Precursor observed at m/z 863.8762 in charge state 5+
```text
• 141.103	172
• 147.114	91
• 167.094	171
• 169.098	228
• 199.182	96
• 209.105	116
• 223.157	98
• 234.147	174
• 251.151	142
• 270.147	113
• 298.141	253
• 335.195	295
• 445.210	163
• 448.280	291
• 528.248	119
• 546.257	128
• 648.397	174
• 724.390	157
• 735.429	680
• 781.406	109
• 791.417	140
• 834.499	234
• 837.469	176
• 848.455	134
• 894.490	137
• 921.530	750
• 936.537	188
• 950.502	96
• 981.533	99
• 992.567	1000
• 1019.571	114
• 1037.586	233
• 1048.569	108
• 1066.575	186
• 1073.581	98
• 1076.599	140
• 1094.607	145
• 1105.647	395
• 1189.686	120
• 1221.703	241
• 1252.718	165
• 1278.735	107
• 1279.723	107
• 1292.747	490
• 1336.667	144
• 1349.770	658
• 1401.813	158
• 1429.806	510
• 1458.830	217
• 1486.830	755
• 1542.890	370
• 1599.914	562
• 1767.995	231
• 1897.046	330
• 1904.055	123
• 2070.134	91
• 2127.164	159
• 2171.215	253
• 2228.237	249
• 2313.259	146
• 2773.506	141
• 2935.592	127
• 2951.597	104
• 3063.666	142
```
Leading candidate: [Carbamidomethyl]-LLSHC[Carbamidomethyl]LLVTLAAHLPAEFTPAVHASLDKFLASVSTVLTSK
ID confidence: 0.45
Also possible: LLSH[Carbamidomethyl]C[Carbamidomethyl]LLVTLAAHLPAEFTPAVHASLDKFLASVSTVLTSK - 0.10
Observed mass: 4314.345 Da
Fragment ions under the best match: 147.114 y1 | 234.147 y2 | 335.195 y3 | 448.280 y4 | 648.397 y6 | 735.429 y7 | 834.499 y8 | 921.530 y9 | 992.567 y10 | 1105.647 y11 | 1252.718 y12 | 1904.055 y18 | 1037.586 y20(2+) | 2171.215 y21 | 781.406 b6 | 894.490 b7 | 1094.607 b9 | 1278.735 b11 | 1349.770 b12 | 1486.830 b13 | 1599.914 b14 | 1767.995 b16 | 1897.046 b17 | 2313.259 b21 | 2935.592 b27 | 3063.666 b28 | 1076.599 b9-18 | 1189.686 b10-18 | 2127.164 b19-18 | 1458.830 a13 | 141.103 internal PA-28 | 169.098 internal PA | 209.105 internal AH | 223.157 internal HL-28 | 251.151 internal HL | 270.147 internal TPA | 298.141 internal PAE | 445.210 internal PAEF | 546.257 internal PAEFT

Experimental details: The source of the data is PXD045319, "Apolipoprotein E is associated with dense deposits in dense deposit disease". The sample was taken from Homo sapiens. Recorded for this sample: material: laser-microdissected glomeruli (FFPE kidney biopsy); clinical group: C3 glomerulonephritis. Digested with trypsin.